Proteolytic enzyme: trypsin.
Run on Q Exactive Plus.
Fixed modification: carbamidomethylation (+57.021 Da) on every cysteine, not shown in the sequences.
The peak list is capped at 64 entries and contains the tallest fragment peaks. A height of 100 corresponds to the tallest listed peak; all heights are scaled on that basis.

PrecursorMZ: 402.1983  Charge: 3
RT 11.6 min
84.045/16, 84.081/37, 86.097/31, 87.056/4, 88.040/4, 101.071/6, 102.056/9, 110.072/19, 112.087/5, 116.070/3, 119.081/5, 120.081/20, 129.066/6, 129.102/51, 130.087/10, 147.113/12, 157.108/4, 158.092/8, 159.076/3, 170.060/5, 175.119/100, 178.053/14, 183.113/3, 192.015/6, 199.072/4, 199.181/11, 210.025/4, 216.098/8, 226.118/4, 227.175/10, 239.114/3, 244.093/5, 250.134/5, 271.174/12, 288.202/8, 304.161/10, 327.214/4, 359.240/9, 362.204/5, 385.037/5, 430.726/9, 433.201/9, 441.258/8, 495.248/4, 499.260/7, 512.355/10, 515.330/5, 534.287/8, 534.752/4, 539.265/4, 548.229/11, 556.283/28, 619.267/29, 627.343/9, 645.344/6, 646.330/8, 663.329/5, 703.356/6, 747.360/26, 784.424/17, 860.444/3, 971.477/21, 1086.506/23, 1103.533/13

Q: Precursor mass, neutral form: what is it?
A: 1203.573 Da, i.e. (m/z − 1.00728) × 3.

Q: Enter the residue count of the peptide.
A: The peptide is 10 residues long.

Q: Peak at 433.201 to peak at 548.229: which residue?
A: The gap is 115.028, which matches aspartate (D), residue mass 115.027.

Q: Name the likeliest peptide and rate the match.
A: TNELKADEER [0.99]

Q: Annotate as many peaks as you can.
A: 84.045 imm E-18 | 84.081 imm K-17 | 86.097 imm L/I | 87.056 imm N | 88.040 imm D | 102.056 imm E | 112.087 imm R-17 | 157.108 y1-18 | 158.092 y1-17 | 175.119 y1 | 199.072 b2-17 | 216.098 b2 | 244.093 internal NE | 304.161 y2 | 430.726 y7^2+ | 433.201 y3 | 495.248 y8^2+ | 548.229 y4 | 619.267 y5 | 747.360 y6 | 860.444 y7 | 971.477 y8-18 | 1086.506 y9-17 | 1103.533 y9

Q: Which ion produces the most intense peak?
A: For m/z 175.119, the assignment is y1: the last residue (R), charge 1+.

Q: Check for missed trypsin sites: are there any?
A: Missed cleavages: 1; C-terminal to K5.